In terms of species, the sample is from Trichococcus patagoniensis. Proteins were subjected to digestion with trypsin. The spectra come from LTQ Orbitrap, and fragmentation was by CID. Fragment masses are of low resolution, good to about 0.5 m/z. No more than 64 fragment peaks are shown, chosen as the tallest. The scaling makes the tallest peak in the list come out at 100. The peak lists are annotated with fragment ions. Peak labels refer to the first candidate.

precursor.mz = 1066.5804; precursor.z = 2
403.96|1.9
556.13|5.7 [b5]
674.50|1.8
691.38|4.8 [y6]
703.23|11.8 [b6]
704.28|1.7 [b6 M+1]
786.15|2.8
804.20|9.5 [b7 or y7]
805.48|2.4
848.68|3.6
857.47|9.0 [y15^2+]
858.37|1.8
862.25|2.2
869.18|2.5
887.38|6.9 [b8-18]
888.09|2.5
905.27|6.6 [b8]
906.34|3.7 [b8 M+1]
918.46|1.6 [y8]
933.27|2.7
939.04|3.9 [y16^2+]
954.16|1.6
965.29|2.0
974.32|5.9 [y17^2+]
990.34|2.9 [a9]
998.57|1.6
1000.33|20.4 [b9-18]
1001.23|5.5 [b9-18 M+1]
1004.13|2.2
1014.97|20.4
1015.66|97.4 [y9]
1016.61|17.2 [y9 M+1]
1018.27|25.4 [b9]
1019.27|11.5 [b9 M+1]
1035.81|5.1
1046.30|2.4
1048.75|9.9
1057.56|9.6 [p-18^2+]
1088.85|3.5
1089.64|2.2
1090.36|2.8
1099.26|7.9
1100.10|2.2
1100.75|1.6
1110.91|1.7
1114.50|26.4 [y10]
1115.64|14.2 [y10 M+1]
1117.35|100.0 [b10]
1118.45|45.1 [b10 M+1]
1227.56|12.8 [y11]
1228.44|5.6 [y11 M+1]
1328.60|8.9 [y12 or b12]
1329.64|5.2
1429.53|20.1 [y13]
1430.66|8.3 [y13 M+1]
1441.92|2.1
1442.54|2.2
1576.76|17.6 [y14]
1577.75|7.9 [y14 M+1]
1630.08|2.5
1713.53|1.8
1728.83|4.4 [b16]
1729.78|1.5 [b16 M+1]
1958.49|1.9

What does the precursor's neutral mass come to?
2131.146 Da, obtained as 2 × (m/z − 1.00728).

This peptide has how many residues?
Its length is 19 residues.

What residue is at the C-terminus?
Arginine, symbol R.

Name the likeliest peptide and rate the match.
1. IAAYHFTTLVPNLGMVQTR	confident, 99%